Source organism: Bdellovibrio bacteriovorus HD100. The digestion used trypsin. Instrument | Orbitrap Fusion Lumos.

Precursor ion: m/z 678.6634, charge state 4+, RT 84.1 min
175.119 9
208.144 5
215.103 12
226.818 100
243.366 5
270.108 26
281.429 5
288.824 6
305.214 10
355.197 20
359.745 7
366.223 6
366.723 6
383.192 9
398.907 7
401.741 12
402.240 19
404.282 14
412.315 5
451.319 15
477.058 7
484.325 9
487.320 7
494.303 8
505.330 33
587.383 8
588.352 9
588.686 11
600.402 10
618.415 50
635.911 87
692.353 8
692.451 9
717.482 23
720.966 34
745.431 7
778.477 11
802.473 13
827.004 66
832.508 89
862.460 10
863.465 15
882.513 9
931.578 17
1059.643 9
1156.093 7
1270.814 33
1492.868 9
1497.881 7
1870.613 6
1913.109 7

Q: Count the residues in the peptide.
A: Its length is 20 residues.

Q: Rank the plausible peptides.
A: [+304.2071]-VTIVDVQPDGLPGLSK[+304.2071]PLVR
Confidence: very high
Also possible: none found

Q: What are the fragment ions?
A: 175.119 y1 +R | 484.325 y4 +PLV | 587.383 y8^2+ | 1270.814 y9 +P | 635.911 y9^2+ | 692.451 y10^2+ +L | 720.966 y11^2+ +G | 778.477 y12^2+ +D | 827.004 y13^2+ +P | 404.282 b1 +[+304.2071]-V | 505.330 b2 +T | 618.415 b3 +I | 717.482 b4 +V | 832.508 b5 +D | 931.578 b6 +V | 1059.643 b7 +Q | 882.513 y14-NH3^2+ | 487.320 b2-H2O | 600.402 b3-H2O | 215.103 VD internal | 270.108 PDG internal | 355.197 PGLS internal | 383.192 PDGL internal | 305.214 intact tag

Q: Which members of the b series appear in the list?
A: b1, b2, b3, b4, b5, b6 and b7.

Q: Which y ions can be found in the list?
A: y1, y4, y8, y9, y10, y11, y12 and y13.

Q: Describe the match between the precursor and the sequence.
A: Error +0.1 ppm vs. calculated m/z 678.6633.

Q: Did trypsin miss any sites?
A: Zero missed sites.